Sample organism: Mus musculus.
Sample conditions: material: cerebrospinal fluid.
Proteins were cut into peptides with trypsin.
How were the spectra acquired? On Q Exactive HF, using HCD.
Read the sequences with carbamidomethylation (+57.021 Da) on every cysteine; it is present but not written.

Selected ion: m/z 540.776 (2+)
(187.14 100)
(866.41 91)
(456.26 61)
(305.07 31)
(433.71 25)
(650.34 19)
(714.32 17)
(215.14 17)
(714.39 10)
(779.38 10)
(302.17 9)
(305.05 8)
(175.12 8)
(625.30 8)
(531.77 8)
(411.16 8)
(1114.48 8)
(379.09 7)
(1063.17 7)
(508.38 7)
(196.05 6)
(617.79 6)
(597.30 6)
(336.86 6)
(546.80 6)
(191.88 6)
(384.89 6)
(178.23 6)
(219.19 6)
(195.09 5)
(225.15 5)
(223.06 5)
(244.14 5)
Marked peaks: 175.12 [y1 +R] | 456.26 [y4 +PSP] | 650.34 [y6 +GH] | 779.38 [y7 +E] | 866.41 [y8 +S] | 433.71 [y8^2] | 215.14 [b2 +TI] | 302.17 [b3 +S] | 625.30 [b6 +EGH] | 187.14 [a2] | 597.30 [a6] | 531.77 [p-H2O^2] | 195.09 [internal-GH] | 411.16 [internal-SEGH]
Top hit: TISEGHPSPR, near certain
Calculated monoisotopic mass: 1079.5360 Da | Explained intensity: 70% | Backbone bonds with an ion: 5 of 9 | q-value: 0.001 | Source protein: Arylsulfatase B (Arsb, P50429) | Residues: 380-389 | Order not shown by the fragments: T1-I2, G5-H6, P7-P9